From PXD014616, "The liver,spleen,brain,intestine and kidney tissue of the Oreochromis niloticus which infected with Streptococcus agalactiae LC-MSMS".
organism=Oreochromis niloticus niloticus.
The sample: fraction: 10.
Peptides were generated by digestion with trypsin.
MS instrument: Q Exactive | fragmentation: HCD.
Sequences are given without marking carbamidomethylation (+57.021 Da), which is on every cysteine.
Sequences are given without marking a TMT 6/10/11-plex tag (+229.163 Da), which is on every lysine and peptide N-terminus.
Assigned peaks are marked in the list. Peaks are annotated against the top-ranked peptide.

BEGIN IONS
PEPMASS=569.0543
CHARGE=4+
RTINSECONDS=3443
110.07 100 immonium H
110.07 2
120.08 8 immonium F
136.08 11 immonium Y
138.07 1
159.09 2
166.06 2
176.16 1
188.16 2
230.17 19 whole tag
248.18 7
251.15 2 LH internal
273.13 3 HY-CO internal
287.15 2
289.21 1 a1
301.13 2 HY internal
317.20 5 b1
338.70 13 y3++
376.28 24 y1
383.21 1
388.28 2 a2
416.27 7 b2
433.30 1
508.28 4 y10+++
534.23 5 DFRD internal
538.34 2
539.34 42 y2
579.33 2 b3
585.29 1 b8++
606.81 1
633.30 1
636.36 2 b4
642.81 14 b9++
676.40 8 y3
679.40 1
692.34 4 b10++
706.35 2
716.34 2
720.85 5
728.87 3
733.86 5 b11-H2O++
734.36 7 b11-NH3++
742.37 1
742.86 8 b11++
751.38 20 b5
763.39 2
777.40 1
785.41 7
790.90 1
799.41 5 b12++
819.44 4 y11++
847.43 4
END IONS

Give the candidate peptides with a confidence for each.
1) SVYGDFRDDVTLHYK (near certain, 99%)

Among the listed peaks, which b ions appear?
b1, b2, b3, b4, b5, b8, b9, b10, b11 and b12.